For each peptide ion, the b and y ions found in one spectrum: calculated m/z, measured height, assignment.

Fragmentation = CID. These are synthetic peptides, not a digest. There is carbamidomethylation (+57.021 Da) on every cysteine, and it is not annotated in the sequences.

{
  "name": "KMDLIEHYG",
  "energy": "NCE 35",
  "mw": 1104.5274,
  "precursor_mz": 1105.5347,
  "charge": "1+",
  "mz": [376.162,505.204,601.338,618.288,730.380,731.372,846.399,867.439,977.440,1030.503],
  "int": [20,30,60,30,140,90,50,490,70,1000],
  "label": ["y3","y4","b5","y5","b6","y6","y7","b7","y8","b8"]
}

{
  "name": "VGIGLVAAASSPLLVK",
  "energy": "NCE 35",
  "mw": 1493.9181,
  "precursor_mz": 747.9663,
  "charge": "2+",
  "mz": [246.181,270.181,327.203,359.265,440.287,539.355,569.402,610.392,656.434,669.921,681.429,752.466,814.503,839.499,885.540,926.531,956.578,1055.646,1136.667,1168.730,1225.751,1249.751,1348.820],
  "int": [50,20,60,60,160,220,440,180,630,20,280,50,710,180,680,70,1000,450,70,30,60,100,120],
  "label": ["y2","b3","b4","y3","b5","b6","y5","b7","y6","y14++","b8","b9","y8","b10","y9","b11","y10","y11","b13","y12","y13","b14","b15"]
}

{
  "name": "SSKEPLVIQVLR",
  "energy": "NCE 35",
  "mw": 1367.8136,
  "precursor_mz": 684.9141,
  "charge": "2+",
  "mz": [303.166,387.271,432.209,469.313,515.330,597.882,628.414,641.398,642.346,727.482,741.414,840.567,854.498,937.619,1066.662,1194.709],
  "int": [70,10,320,20,50,190,110,20,10,50,50,20,20,1000,220,20],
  "label": ["b3","y3","b4","y8++","y4","y10++","y5","y11++","b6","y6","b7","y7","b8","y8","y9","b11"]
}

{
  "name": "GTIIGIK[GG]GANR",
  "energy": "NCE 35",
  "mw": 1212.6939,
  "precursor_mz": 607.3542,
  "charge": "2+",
  "mz": [175.119,272.160,289.162,330.183,360.199,385.245,386.725,415.236,417.220,442.266,463.277,471.778,520.298,528.320,555.350,578.844,659.358,772.442,797.488,829.464,854.509,925.547,942.548,1039.589],
  "int": [20,120,80,20,60,110,30,60,620,90,50,500,60,260,140,270,510,160,250,1000,20,100,130,50],
  "label": ["y1","b3","y2","y5++","y3","b4","y6++","y7++","y4","b5","b9++","y8++","b10++","y9++","b6","y10++","y5","y6","b7","y7","b8","b9","y8","b10"]
}

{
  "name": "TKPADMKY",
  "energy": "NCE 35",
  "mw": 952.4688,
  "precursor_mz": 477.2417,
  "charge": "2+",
  "mz": [182.081,230.150,310.176,362.670,386.705,426.718,441.217,513.267,556.244,627.281,644.307,724.333,772.402],
  "int": [50,250,20,50,50,10,200,170,10,10,30,1000,60],
  "label": ["y1","b2","y2","y6++","b7++","y7++","y3","b5","y4","y5","b6","y6","b7"]
}

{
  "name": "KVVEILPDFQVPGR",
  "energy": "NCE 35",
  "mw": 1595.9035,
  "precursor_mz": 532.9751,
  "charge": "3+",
  "mz": [165.100,214.634,232.140,278.664,327.239,329.193,341.729,352.198,390.255,428.262,447.768,456.282,458.238,514.780,521.303,556.320,569.366,571.322,585.332,634.866,635.843,682.450,683.392,685.377,703.389,818.416,894.529,915.468,1041.598,1169.656],
  "int": [20,20,10,50,20,820,30,100,10,500,10,30,1000,540,190,260,510,60,280,810,80,680,290,10,30,20,110,100,40,20],
  "label": ["y3++","y4++","y2","y5++","b3","y3","b6++","y6++","b7++","y4","b8++","b4","y8++","y9++","b9++","y5","b5","y10++","b10++","b11++","y11++","b6","b12++","y12++","y6","y7","b8","y8","b9","b10"]
}

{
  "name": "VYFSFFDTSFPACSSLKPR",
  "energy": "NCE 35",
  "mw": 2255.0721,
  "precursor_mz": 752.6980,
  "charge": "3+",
  "mz": [263.139,410.207,497.239,508.271,581.805,625.322,644.308,675.845,733.359,791.376,806.893,880.427,906.403,923.943,997.477,1007.451,1079.009,1094.483],
  "int": [50,30,20,50,40,70,50,70,140,10,430,220,10,360,1000,20,60,20],
  "label": ["b2","b3","b4","y9++","y10++","y11++","b5","y12++","y13++","b6","y14++","y15++","b7","y16++","y17++","b8","y18++","b9"]
}

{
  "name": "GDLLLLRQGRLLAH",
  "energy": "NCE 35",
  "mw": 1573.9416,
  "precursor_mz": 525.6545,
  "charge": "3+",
  "mz": [156.077,173.056,227.114,286.140,399.224,453.282,455.279,475.786,483.790,512.308,532.328,561.841,588.870,618.383,625.392,645.412,666.405,674.925,701.954,710.443,759.467,781.493,794.463],
  "int": [64,21,43,85,43,64,21,106,43,43,85,64,404,43,192,404,43,149,404,1000,21,21,21],
  "label": ["y1","b2","y2","b3","b4","y4","b8++","y8++","b9++","b5","y9++","b10++","y10++","b11++","b6","y11++","y6","b12++","y12++","b13++","y13++","b7","y7"]
}

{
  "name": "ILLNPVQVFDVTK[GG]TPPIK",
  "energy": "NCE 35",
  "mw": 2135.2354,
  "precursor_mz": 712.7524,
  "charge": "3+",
  "mz": [227.175,227.655,278.179,340.259,357.250,399.248,449.771,454.302,499.306,551.355,555.350,556.819,630.353,650.424,679.888,743.917,778.482,791.454,793.451,797.488,841.977,877.551,890.504,898.536,939.030,955.541,995.572,997.604,1012.083,1024.619,1112.631,1139.646,1238.714,1259.699,1358.768],
  "int": [190,60,90,70,20,10,60,510,40,10,120,70,40,20,40,40,30,20,40,70,770,50,60,600,10,1000,30,40,170,10,30,30,20,40,20],
  "label": ["b2","y4++","y5++","b3","y3","y6++","y7++","y4","y8++","b5","y5","y9++","y10++","b6","y11++","y12++","b7","b13++","y13++","y6","y14++","b8","b15++","y7","b16++","y16++","b17++","y8","y17++","b9","y9","b10","b11","y10","y11"]
}

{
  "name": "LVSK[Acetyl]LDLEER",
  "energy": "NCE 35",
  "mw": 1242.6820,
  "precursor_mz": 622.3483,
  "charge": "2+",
  "mz": [213.160,300.192,304.162,433.204,470.297,472.756,516.272,546.288,565.806,583.381,661.315,698.408,774.399,811.492,940.535,944.505,1031.537,1069.578],
  "int": [90,20,120,160,60,20,1000,120,100,160,470,70,440,80,80,90,680,40],
  "label": ["b2","b3","y2","y3","b4","y7++","y8++","y4","y9++","b5","y5","b6","y6","b7","b8","y7","y8","b9"]
}

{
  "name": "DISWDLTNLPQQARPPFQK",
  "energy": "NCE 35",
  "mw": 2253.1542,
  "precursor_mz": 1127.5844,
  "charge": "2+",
  "mz": [502.230,519.293,598.830,616.345,617.257,712.394,730.341,762.918,772.446,819.915,831.388,843.484,868.442,876.973,945.431,970.013,971.542,990.502,1013.529,1054.532,1058.515,1070.071,1099.601,1196.653,1309.738,1411.685,1423.781,1482.722,1524.828,1637.912,1638.823,1735.876,1752.939,1979.997],
  "int": [10,30,50,220,70,30,30,20,130,150,30,100,20,30,30,50,70,10,120,40,220,220,100,1000,130,20,130,30,110,40,340,30,20,10],
  "label": ["b4","y4","y10++","y5","b5","y12++","b6","y13++","y6","b14++","b7","y7","b15++","y15++","b8","y16++","y8","b17++","y17++","b18++","b9","y18++","y9","y10","y11","b12","y12","b13","y13","y14","b14","b15","y15","b17"]
}

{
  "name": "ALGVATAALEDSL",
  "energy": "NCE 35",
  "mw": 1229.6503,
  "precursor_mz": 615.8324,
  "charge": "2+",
  "mz": [185.128,219.134,242.150,334.161,341.218,412.255,463.203,513.303,576.288,584.340,647.325,655.377,718.362,768.461,819.409,890.447,897.504,989.515,1012.531,1046.536,1099.563],
  "int": [27,95,54,324,149,176,865,324,878,743,392,635,324,1000,297,284,959,27,216,41,378],
  "label": ["b2","y2","b3","y3","b4","b5","y4","b6","y5","b7","y6","b8","y7","b9","y8","y9","b10","y10","b11","y11","b12"]
}